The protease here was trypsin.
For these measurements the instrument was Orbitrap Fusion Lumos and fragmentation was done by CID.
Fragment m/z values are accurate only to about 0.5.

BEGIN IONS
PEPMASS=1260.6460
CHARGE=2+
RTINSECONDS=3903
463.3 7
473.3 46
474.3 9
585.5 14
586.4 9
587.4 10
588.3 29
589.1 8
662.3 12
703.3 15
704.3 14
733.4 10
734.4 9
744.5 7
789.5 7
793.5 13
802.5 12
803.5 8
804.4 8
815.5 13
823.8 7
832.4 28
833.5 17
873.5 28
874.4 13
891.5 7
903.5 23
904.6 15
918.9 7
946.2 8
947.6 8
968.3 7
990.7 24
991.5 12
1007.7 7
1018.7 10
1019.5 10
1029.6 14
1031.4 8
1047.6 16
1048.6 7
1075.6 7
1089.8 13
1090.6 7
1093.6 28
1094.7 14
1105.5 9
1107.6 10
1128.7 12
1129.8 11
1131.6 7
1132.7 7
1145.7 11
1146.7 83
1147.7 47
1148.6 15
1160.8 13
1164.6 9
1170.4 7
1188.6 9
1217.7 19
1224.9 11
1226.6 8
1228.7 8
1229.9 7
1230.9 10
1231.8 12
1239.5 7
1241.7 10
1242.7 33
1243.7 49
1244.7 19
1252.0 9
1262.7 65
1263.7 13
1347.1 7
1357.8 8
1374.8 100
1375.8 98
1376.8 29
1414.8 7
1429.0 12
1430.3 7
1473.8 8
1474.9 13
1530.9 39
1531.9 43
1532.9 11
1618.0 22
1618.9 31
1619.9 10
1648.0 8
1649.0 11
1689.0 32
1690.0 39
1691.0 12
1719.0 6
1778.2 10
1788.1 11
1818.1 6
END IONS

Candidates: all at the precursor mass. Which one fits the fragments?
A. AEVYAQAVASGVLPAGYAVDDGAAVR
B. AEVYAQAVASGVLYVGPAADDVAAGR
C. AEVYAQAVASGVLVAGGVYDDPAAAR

Result: A, AEVYAQAVASGVLPAGYAVDDGAAVR. Number of matched b and y ions: 27 for A, 21 for B and 17 for C.

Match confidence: high, 99%
Peak annotations: 463.3 [b(4)+], 473.3 [y(5)+], 474.3 [y(5)+ isotope], 588.3 [y(6)+], 589.1 [y(6)+ isotope], 662.3 [b(6)+], 703.3 [y(7)+], 733.4 [b(7)+], 802.5 [y(8)+], 803.5 [y(8)+ isotope], 804.4 [a(8)+], 815.5 [b(8)-NH3+], 832.4 [b(8)+], 833.5 [b(8)+ isotope], 873.5 [y(9)+], 874.4 [y(9)+ isotope], 903.5 [b(9)+], 904.6 [b(9)+ isotope], 990.7 [b(10)+], 991.5 [b(10)+ isotope], 1019.5 [y(10)-NH3+ or a(11)+], 1029.6 [b(11)-H2O+], 1047.6 [b(11)+], 1048.6 [b(11)+ isotope], 1075.6 [y(11)-H2O+], 1093.6 [y(11)+], 1094.7 [y(11)+ isotope], 1128.7 [b(12)-H2O+], 1146.7 [b(12)+], 1147.7 [b(12)+ isotope], 1160.8 [y(24)++], 1164.6 [y(12)+], 1231.8 [a(13)+], 1241.7 [b(13)-H2O+], 1242.7 [b(13)-NH3+], 1252.0 [p-H2O++], 1357.8 [y(14)-NH3+], 1374.8 [y(14)+], 1375.8 [y(14)+ isotope], 1473.8 [y(15)+], 1530.9 [y(16)+], 1531.9 [y(16)+ isotope], 1618.0 [y(17)+], 1648.0 [b(17)+], 1689.0 [y(18)+], 1690.0 [y(18)+ isotope], 1719.0 [b(18)+], 1788.1 [y(19)+], 1818.1 [b(19)+]